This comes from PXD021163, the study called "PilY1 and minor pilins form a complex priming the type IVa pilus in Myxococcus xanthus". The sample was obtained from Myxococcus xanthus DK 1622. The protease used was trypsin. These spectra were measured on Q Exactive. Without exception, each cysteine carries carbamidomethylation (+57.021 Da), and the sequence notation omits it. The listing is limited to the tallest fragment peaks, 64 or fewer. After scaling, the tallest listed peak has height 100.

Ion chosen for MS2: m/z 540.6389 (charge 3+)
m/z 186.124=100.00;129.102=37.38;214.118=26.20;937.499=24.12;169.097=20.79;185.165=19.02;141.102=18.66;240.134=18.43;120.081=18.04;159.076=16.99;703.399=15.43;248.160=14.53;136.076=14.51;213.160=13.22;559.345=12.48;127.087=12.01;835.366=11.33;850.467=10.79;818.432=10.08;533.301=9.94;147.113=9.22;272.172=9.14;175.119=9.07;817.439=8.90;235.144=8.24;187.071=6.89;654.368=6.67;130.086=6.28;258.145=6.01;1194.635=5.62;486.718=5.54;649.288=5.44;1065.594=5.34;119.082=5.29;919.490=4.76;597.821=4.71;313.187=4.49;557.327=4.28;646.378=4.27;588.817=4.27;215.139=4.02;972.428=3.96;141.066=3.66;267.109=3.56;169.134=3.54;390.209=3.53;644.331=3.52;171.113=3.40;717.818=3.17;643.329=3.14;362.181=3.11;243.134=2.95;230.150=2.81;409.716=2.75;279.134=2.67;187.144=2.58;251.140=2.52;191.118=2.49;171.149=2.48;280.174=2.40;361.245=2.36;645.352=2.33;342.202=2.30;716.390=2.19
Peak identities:
mz,ion
147.11,y1 +K
248.16,y2 +T
361.25,y3 +I
559.35,y5 +PT
280.17,y5++
646.38,y6 +S
703.40,y7 +G
850.47,y8 +F
937.50,y9 +S
1065.59,y10 +K
533.30,y10++
1194.64,y11 +E
597.82,y11++
654.37,y12++ +I
214.12,b2 +NV
313.19,b3 +V
129.10,y1-H2O
130.09,y1-NH3
230.15,y2-H2O
919.49,y9-H2O
588.82,y11-H2O++
645.35,y12-H2O++
186.12,a2
185.17,int VI-CO
187.14,int TI-CO
213.16,int VI
215.14,int TI
240.13,int EK-H2O
243.13,int IE
258.15,int EK
342.20,int VIE
120.08,imm(F)
Best candidate: NVVIEKSFGSPTITK (99%)
Elemental formula: C73H122N18O23
Theoretical neutral mass: 1618.8930 Da
Precursor error: +1.1 ppm
Bond coverage: 12 of 14